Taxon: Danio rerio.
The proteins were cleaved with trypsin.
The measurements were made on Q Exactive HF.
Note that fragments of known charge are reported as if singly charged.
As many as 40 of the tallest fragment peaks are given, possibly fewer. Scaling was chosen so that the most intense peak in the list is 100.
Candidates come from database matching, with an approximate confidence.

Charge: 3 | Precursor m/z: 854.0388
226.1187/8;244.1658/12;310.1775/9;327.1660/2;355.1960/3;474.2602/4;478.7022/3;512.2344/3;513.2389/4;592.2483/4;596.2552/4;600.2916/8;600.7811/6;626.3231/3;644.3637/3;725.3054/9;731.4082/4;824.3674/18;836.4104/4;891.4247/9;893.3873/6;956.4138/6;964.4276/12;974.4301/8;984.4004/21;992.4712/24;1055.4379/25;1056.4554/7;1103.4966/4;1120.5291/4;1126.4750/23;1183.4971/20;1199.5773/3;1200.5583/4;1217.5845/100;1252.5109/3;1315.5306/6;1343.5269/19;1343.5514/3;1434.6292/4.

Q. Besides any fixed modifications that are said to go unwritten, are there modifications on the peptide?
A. Yes, the peptide bears carbamidomethylation on C8, carbamidomethylation on C12 and carbamidomethylation on C16.

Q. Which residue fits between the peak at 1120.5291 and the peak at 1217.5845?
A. A gap of 97.0554 fits proline (P), residue mass 97.0528.

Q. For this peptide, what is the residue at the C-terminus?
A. It is lysine (K).

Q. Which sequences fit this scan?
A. AHSHYEVC[+57.0215]AAGC[+57.0215]PQTC[+57.0215]SGLTEPK
How sure: 99%

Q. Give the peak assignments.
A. 244.1658 -> y2, 474.2602 -> y4, 644.3637 -> y6, 891.4247 -> y8, 992.4712 -> y9, 1120.5291 -> y10, 1217.5845 -> y11, 1434.6292 -> y13, 596.2552 -> b5, 725.3054 -> b6, 824.3674 -> b7, 984.4004 -> b8, 1055.4379 -> b9, 1126.4750 -> b10, 1183.4971 -> b11, 592.2483 -> b11 2+, 1343.5269 -> b12, 355.1960 -> y3-H2O, 1103.4966 -> y10-NH3, 1199.5773 -> y11-H2O, 1200.5583 -> y11-NH3, 600.2916 -> y11-H2O 2+, 600.7811 -> y11-NH3 2+, 1315.5306 -> a12, 226.1187 -> int. PQ, 327.1660 -> int. PQT

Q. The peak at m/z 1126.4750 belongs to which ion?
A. You are looking at b10 at m/z 1126.4750, which corresponds to the first 10 residues (AHSHYEVCAA), charge 1+.

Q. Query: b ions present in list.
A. b5, b6, b7, b8, b9, b10, b11 and b12.

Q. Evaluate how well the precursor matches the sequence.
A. Calculated m/z 854.0386 implies an error of +0.2 ppm.

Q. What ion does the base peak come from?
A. mz=1217.5845; ion=y11; description=the last 11 residues (PQTCSGLTEPK), charge 1+